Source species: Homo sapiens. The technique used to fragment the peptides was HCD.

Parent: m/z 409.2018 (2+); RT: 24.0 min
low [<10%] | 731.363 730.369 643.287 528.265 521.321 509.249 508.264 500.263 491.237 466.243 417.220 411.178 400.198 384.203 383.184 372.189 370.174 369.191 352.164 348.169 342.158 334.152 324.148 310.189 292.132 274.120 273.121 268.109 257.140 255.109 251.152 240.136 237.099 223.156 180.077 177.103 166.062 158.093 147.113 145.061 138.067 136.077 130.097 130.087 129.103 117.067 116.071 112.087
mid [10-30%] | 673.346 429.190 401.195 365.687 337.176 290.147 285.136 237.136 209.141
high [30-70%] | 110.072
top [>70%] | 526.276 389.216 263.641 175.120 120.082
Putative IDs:
* SGFHVDR (near certain)
Modifications: none | Backbone bonds with an ion: 6 of 6 | Precursor neutral mass: 816.389 Da | Order not shown by the fragments: none
Identified fragments:
y4^2+: 263.641
y3: 389.216
y4: 526.276
y1: 175.120
Imm-F: 120.082
Imm-H: 110.072
y2: 290.147
y5^2+: 337.176
HV internal: 237.136
FH internal: 285.136
y5: 673.346
HV-CO internal: 209.141
a4: 401.195
b4: 429.190
y6^2+: 365.687
y2-NH3: 273.121
b3-H2O: 274.120
FH-CO internal: 257.140
b2: 145.061
y1-NH3: 158.093
HVD internal: 352.164
y4-NH3: 509.249
a2: 117.067
y6: 730.369
GFH internal: 342.158
b6: 643.287
y4-H2O: 508.264
Imm-R-NH3: 112.087
y3-NH3: 372.189
parent-H2O^2+: 400.198
FHV internal: 384.203
b3: 292.132
b4-H2O: 411.178